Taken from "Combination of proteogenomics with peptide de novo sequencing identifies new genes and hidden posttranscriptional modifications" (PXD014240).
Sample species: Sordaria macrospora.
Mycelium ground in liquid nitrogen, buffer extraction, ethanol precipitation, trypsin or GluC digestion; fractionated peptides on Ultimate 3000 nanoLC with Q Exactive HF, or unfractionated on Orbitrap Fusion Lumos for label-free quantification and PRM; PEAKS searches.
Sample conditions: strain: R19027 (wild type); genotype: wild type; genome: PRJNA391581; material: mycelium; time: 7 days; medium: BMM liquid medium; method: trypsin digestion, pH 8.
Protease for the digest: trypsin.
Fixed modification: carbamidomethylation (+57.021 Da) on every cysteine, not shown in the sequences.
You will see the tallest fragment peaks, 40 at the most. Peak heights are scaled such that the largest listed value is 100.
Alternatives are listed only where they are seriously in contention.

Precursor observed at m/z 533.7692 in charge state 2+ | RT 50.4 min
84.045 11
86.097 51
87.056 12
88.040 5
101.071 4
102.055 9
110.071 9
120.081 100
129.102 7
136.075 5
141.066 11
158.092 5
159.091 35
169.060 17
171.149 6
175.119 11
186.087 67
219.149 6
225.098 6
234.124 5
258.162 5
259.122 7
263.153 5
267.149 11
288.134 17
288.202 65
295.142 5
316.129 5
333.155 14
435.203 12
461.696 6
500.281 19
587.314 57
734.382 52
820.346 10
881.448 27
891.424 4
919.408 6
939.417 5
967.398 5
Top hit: ANFFSPDLR
Conf.: 99%
Monoisotopic mass: 1065.5243 Da
Mass error: -0.5 ppm
Backbone bonds with an ion: 6 of 8
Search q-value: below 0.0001
Protein's organism: Sordaria macrospora
Observed mass: 1065.524 Da
Order not fixed by the main ion series: A1-N2, P6-D7
Interpreted peaks:
- 120.081: Imm-F
- 186.087: b2
- 288.202: y2
- 587.314: y5
- 734.382: y6
- 86.097: Imm-L/I
- 881.448: y7
- 500.281: y4
- 169.060: b2-NH3
- 333.155: b3
- 87.056: Imm-N
- 267.149: int(FF-CO)
- 175.119: y1
- 316.129: b3-NH3
- 295.142: int(FF)
- 158.092: a2
- 88.040: Imm-D